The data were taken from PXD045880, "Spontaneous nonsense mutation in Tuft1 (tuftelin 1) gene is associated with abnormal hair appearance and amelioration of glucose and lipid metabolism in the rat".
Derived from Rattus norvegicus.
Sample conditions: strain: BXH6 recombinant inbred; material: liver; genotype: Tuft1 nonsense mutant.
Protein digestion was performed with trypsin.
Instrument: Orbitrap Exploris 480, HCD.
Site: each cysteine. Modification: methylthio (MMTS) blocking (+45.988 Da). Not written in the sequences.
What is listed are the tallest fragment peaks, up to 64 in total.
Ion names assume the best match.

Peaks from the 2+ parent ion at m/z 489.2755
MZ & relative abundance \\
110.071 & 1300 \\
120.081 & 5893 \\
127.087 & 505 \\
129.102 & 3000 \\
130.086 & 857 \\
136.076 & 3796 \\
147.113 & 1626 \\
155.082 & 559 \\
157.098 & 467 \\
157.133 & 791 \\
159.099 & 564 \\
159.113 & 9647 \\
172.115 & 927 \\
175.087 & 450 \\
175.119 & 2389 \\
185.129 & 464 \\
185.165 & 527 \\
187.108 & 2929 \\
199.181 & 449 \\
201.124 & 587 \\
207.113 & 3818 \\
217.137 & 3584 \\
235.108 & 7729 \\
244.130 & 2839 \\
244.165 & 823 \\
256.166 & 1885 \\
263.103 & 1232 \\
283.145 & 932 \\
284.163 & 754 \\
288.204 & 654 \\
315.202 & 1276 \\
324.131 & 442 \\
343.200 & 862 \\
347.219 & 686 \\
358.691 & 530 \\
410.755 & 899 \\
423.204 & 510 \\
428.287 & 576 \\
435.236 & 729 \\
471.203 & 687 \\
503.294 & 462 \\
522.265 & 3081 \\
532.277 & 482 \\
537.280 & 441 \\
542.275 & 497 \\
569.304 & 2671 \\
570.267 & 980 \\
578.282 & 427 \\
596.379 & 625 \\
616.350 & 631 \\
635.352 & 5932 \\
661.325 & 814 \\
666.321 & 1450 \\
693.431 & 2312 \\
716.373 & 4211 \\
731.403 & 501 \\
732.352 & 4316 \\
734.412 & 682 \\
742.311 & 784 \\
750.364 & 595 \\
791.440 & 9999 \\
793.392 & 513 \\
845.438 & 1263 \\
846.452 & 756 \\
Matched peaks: y1 = 175.119, y3 = 435.236, y4 = 522.265, y5 = 635.352, y6 = 734.412, y7 = 791.440, b2 = 187.108, b3 = 244.130, b4 = 343.200, a2 = 159.113, a4 = 315.202, VGV internal = 256.166, Y immonium = 136.076
Suggested sequence: SVGVISPYR (confidence 0.99)
PTMs: none; Chemical formula: C44H72N12O13; Theoretical neutral mass: 976.5342 Da; Precursor error: +2.3 ppm; Matched intensity: 41%; Bonds covered: 6 of 8; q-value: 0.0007; Protein match: RNA helicase (Mov10, A6K3P8); Position in protein: 827-835; Observed mass: 976.536 Da; Order not fixed by the main ion series: S1-V2, P7-Y8